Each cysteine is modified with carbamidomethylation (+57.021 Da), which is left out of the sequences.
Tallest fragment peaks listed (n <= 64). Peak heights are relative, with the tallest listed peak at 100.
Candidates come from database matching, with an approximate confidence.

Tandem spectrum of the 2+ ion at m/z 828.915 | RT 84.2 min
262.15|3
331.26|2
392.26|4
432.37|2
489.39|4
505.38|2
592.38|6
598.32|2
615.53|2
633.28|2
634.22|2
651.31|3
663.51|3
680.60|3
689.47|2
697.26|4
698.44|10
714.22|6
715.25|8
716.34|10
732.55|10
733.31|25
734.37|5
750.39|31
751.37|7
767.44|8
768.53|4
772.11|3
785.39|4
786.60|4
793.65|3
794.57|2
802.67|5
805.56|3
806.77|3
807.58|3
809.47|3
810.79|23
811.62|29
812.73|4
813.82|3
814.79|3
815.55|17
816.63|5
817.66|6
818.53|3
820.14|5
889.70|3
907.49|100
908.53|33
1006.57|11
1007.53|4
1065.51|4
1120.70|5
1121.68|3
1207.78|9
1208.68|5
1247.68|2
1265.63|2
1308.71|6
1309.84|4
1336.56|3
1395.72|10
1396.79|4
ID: NFSTSNVPFASIASSK
Chance of being right: 99%
PTMs: none
Bonds covered: 11 of 15
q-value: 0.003
Protein: Enhancer of polycomb-like protein 1 (EPL1, P43572)
Location: 554-569
Observed mass: 1655.815 Da
Ion assignments: 262.15 b(2), 331.26 b(3)-H2O, 392.26 y(4), 432.37 b(4)-H2O, 505.38 y(5), 592.38 y(6), 633.28 b(6)-H2O, 651.31 b(6), 663.51 y(7), 698.44 y(14)^2, 732.55 b(7)-H2O, 733.31 b(7)-NH3, 734.37 b(7)-NH3 13C, 750.39 b(7), 751.37 b(7) 13C, 772.11 y(15)^2, 820.14 precursor-H2O^2, 907.49 y(9), 908.53 y(9) 13C, 1006.57 y(10), 1007.53 y(10) 13C, 1065.51 b(10), 1120.70 y(11), 1121.68 y(11) 13C, 1207.78 y(12), 1208.68 y(12) 13C, 1247.68 b(12)-H2O, 1265.63 b(12), 1336.56 b(13), 1395.72 y(14), 1396.79 y(14) 13C

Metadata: In terms of species, the sample is from Saccharomyces cerevisiae. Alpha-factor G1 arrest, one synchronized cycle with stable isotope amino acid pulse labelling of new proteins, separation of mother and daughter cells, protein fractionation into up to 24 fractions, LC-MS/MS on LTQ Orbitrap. Conditions of this sample: material: daughter cells; treatment: alpha-factor synchronization; time: one cell cycle after G1 release; fraction: fraction 20. Digested with trypsin. The instrument was LTQ Orbitrap. MS2 resolution: low (0.5 m/z tolerance).